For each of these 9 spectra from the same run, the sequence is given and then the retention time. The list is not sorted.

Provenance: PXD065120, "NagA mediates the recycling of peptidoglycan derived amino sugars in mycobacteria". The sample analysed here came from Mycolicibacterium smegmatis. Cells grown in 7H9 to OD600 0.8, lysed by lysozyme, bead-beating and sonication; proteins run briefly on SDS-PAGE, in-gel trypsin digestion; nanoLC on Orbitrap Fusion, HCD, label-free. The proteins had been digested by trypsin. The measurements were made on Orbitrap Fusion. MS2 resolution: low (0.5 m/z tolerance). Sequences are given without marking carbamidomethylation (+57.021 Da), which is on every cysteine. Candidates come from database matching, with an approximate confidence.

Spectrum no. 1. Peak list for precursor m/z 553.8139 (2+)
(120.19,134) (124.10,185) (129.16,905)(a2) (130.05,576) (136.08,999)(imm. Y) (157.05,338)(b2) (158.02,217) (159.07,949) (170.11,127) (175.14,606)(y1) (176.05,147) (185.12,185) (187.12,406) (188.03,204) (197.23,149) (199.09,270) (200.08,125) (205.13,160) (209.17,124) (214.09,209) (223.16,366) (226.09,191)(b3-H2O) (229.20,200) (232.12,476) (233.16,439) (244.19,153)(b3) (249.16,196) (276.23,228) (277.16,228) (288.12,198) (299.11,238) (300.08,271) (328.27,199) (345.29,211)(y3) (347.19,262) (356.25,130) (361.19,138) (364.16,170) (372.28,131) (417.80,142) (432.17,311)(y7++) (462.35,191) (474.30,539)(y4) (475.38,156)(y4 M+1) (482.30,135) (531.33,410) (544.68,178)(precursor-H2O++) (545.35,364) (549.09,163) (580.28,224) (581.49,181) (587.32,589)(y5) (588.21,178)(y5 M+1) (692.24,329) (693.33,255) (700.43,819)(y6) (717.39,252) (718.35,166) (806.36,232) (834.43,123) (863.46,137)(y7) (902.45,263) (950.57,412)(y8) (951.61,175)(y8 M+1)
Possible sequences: {"GVSYLIEVAR": "very high, 99%"}
Elution time: 62.5 minutes

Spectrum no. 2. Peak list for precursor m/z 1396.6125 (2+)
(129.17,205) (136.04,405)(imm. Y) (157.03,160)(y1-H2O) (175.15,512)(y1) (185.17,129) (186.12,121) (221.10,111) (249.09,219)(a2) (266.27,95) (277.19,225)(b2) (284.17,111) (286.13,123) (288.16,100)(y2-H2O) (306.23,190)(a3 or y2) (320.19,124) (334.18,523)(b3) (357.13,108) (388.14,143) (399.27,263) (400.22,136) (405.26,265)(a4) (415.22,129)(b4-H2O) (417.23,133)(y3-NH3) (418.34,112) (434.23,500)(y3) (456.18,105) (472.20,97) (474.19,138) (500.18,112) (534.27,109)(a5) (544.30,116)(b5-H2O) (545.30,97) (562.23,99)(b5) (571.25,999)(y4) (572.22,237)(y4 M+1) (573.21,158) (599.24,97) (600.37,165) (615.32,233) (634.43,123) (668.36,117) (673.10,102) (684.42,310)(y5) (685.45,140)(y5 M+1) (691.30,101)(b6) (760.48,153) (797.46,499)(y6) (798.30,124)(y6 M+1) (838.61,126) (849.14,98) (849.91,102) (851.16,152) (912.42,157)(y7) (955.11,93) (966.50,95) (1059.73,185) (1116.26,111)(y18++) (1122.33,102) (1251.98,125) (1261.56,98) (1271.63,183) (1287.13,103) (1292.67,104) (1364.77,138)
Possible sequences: {"LYGVEESAYSNEDEM(ox)FDLIHQMR": "very high, 99%"}
Elution time: 83.6 minutes

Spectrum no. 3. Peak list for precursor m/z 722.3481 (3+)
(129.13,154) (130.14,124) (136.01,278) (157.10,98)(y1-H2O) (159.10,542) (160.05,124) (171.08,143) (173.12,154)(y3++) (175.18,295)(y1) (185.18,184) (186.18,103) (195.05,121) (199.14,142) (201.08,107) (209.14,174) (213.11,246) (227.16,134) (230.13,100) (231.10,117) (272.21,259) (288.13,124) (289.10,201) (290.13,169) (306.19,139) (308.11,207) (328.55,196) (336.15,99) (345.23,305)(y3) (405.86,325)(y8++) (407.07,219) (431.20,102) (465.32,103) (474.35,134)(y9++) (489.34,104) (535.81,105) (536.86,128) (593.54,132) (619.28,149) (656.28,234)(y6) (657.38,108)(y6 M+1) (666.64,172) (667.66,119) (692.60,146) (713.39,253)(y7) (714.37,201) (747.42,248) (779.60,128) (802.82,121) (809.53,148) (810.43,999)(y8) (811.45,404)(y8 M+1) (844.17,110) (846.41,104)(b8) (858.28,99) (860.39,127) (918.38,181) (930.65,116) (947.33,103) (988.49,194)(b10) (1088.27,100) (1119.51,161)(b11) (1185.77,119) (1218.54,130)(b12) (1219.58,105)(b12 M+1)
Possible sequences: {"GGFDGQHFAAMVHPGPVDVAR": "very high, 99%"}
Elution time: 59.2 minutes

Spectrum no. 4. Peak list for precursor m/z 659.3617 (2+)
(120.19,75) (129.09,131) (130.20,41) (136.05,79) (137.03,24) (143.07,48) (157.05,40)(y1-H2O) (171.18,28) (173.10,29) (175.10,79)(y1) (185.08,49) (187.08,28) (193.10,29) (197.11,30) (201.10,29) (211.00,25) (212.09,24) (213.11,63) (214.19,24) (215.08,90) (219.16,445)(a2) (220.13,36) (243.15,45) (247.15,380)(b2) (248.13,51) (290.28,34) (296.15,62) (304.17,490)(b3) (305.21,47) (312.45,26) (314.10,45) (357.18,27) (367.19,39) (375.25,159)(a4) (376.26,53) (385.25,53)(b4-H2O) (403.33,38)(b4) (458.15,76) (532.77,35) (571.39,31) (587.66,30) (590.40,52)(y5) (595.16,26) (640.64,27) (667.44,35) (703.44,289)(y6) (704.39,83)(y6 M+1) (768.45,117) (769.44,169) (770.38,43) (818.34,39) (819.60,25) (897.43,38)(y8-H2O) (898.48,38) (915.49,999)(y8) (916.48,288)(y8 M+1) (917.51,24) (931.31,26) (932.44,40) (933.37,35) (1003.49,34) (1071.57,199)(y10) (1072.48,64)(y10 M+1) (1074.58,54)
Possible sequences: {"FVGVPDLSSLQR": "very high, 99%"}
Elution time: 80.5 minutes

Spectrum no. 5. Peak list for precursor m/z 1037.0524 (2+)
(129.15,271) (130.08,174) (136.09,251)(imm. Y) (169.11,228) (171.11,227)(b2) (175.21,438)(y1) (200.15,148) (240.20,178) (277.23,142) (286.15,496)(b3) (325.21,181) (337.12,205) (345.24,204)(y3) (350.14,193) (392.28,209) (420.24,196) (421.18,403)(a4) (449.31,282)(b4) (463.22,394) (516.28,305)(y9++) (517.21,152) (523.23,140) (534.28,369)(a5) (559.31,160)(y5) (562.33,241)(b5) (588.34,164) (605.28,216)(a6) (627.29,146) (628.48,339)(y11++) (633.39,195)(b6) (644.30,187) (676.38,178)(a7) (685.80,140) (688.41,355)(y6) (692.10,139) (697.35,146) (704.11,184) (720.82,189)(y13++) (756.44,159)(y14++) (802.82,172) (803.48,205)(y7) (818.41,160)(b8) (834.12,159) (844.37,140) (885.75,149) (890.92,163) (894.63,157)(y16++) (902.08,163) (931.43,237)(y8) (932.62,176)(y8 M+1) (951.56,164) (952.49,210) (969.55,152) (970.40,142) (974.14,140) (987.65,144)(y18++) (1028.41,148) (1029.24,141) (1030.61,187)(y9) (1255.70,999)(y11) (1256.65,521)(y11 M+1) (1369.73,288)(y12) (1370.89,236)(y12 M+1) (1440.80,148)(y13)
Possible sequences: {"VADYLAANPQVKDELTAVR": "very high, 99%"}
Elution time: 63.5 minutes

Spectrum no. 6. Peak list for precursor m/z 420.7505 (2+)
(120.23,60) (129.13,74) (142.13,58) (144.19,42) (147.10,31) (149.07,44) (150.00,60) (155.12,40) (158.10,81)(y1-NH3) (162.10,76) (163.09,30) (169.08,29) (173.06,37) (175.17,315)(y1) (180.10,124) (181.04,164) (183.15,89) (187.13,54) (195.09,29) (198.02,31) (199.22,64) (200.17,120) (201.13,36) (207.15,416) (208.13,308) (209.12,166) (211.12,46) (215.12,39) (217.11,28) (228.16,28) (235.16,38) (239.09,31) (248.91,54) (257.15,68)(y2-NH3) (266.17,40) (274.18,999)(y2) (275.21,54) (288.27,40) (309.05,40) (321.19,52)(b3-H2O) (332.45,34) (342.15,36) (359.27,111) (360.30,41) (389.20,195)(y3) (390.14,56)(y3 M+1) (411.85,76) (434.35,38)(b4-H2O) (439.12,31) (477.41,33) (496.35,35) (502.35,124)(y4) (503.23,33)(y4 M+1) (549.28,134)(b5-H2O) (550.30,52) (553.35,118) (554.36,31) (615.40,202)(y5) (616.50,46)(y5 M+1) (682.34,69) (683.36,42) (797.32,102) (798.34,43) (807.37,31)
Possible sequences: {"QPLIDVR": "very high, 99%"}
Elution time: 37.4 minutes

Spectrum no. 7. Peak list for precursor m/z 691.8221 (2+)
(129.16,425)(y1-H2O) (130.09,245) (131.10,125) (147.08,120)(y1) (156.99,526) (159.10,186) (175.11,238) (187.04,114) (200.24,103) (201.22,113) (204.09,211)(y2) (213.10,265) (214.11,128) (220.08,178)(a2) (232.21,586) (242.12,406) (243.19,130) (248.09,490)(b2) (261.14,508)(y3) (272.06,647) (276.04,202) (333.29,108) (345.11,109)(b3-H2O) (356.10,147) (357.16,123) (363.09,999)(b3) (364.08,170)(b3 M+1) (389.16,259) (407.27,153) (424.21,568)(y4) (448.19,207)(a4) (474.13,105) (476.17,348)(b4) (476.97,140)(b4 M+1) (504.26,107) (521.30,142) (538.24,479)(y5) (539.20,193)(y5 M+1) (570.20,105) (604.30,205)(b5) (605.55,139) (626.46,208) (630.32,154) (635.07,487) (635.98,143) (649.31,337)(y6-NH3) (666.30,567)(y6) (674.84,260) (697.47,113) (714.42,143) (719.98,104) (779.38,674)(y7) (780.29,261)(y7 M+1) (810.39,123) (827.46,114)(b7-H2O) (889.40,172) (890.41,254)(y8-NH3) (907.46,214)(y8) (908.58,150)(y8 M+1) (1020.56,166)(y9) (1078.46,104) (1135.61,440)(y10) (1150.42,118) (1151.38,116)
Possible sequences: {"SCDLQLQNYGGK": "very high, 99%"}
Elution time: 38.5 minutes

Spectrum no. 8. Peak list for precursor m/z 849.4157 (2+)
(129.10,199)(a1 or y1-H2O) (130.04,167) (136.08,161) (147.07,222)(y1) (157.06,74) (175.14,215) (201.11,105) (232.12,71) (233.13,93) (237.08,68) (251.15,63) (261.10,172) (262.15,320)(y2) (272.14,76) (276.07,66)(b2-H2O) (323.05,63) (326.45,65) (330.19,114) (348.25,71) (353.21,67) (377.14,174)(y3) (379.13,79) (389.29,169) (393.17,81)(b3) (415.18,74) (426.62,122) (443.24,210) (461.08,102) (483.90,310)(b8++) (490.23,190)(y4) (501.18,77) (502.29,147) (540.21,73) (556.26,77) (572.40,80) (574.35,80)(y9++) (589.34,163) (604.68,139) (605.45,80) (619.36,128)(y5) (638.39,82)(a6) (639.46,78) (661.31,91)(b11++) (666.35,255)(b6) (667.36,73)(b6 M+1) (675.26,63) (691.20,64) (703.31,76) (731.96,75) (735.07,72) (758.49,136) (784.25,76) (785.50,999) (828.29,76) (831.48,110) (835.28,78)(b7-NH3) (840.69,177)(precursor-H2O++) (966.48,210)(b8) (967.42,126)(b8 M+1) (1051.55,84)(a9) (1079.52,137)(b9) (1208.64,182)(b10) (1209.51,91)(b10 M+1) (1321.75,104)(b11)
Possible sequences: {"RHVGTDWNIEIDDK": "very high, 99%"}
Elution time: 39.0 minutes

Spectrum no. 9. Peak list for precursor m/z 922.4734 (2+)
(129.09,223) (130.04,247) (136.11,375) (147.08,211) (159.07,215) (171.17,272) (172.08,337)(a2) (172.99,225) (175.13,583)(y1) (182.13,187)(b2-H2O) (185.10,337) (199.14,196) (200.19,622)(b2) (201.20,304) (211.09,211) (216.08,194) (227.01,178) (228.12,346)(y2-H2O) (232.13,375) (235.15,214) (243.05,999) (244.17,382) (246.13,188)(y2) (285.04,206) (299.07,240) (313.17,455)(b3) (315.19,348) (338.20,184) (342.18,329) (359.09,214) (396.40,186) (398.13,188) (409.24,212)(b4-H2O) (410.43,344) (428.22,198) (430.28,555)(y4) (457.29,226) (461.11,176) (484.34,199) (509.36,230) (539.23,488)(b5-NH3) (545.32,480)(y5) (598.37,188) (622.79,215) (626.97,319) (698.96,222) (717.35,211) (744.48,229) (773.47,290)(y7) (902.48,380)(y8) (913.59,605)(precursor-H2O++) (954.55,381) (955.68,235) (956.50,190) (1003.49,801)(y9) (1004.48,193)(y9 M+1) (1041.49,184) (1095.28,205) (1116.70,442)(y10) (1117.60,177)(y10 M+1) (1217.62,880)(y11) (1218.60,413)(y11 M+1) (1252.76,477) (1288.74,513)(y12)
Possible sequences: {"QAINEATLTELDDAIAR": "very high, 99%"}
Elution time: 87.5 minutes